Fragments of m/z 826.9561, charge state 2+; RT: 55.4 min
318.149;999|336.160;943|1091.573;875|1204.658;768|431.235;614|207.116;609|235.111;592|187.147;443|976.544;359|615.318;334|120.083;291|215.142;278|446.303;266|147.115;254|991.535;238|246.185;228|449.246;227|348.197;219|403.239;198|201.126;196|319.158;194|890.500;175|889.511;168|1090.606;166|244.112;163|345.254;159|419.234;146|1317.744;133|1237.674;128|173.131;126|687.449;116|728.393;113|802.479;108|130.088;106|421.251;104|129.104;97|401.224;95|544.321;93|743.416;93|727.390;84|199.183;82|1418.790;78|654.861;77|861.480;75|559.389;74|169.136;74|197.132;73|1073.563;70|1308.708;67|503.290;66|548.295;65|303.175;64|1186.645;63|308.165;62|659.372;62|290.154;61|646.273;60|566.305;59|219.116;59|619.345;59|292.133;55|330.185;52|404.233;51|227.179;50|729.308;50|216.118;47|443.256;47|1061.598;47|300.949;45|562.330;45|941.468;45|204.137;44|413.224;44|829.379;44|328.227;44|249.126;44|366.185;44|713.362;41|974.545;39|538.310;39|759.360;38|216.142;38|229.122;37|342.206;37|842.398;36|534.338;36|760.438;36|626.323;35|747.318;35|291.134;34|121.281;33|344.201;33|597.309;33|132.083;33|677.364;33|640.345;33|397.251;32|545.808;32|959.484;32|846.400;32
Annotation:
147.115: y1
246.185: y2
345.254: y3
446.303: y4
559.389: y5
687.449: y6
802.479: y7
889.511: y8
976.544: y9
1091.573: y10
1204.658: y11
1317.744: y12
659.372: y12^2+
1418.790: y13
235.111: b2
336.160: b3
449.246: b4
562.330: b5
677.364: b6
129.104: y1-H2O
130.088: y1-NH3
328.227: y3-NH3
1073.563: y10-H2O
1186.645: y11-H2O
318.149: b3-H2O
431.235: b4-H2O
544.321: b5-H2O
207.116: a2
308.165: a3
421.251: a4
534.338: a5
173.131: int(TV-CO)
187.147: int(TI-CO)
197.132: int(TI-H2O)
199.183: int(IL-CO)
201.126: int(TV)
215.142: int(TI)
227.179: int(IL)
229.122: int(LD)
249.126: int(FT)
342.206: int(ILD)
443.256: int(TILD)
120.083: immonium F
Candidate: SFTILDSSDQLTVVK
Certainty: 99%
Elemental formula: C73H121N17O26 | Precursor error: +18.6 ppm | Bond coverage: 13 of 14 | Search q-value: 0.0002 | From protein: ATP-dependent DNA helicase (pcrA, A0A2X0S2N2) | Taxon: Brochothrix thermosphacta | Order not shown by the fragments: S1-F2

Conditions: Experimental condition: material: bacterial cells; medium: meat simulation medium; time: exponential growth phase. Protease for the digest: trypsin. Which instrument and fragmentation? Q Exactive HF-X and HCD.